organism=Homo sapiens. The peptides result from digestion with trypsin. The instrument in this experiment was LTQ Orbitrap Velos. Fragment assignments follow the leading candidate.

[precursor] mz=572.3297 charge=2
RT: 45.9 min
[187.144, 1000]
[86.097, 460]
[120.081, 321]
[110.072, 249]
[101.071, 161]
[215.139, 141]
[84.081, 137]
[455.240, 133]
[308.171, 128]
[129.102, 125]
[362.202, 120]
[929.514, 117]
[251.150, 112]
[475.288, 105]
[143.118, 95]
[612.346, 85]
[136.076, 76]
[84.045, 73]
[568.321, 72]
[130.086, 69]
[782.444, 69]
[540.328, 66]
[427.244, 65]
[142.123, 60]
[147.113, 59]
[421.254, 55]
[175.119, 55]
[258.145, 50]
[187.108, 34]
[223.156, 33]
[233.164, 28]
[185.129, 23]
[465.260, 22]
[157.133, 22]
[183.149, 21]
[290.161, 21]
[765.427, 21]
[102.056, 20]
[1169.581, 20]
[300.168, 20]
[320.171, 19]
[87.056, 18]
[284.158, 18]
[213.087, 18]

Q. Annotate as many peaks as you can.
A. [(147.113, "y1 +K"), (475.288, "y4 +LSQ"), (612.346, "y5 +H"), (929.514, "y8 +FGL"), (465.260, "y8++"), (215.139, "b2 +TL"), (362.202, "b3 +F"), (782.444, "b7"), (129.102, "y1-H2O"), (130.086, "y1-NH3"), (258.145, "y2-NH3"), (765.427, "y7-NH3"), (187.144, "a2"), (223.156, "LH-CO internal"), (251.150, "LH internal"), (308.171, "GLH internal"), (421.254, "GLHL internal"), (455.240, "FGLH internal"), (84.045, "imm Q-NH3"), (84.081, "imm K-NH3"), (86.097, "imm L/I"), (101.071, "imm Q"), (110.072, "imm H"), (120.081, "imm F")]

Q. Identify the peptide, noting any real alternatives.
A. TLFGLHLSQK, probability 99%